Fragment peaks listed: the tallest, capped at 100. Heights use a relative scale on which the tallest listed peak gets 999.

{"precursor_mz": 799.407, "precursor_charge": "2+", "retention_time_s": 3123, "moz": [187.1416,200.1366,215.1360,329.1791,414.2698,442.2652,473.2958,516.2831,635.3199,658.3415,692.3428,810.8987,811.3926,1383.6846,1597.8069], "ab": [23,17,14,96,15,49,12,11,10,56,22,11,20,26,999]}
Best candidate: TINLPNDATPEDIGK (0.90)
Elemental formula: C68H112N18O26; Cleavages seen: 4 of 14; Protein's organism: Cuniculiplasma divulgatum
Peak labels: a2 at 187.1416 | b2 at 215.1360 | b3 at 329.1791 | a4 at 414.2698 | b4 at 442.2652 | y12^2 at 635.3199 | y6 at 658.3415 | y13^2 at 692.3428 | y13 at 1383.6846 | precursor at 1597.8069

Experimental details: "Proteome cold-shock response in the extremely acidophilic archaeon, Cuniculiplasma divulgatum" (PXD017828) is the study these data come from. Biological source: Cuniculiplasma divulgatum. Experimental condition: strain: S5 (JCM 30642T); material: cells; medium: modified DSMZ medium 88. The digest was prepared with trypsin.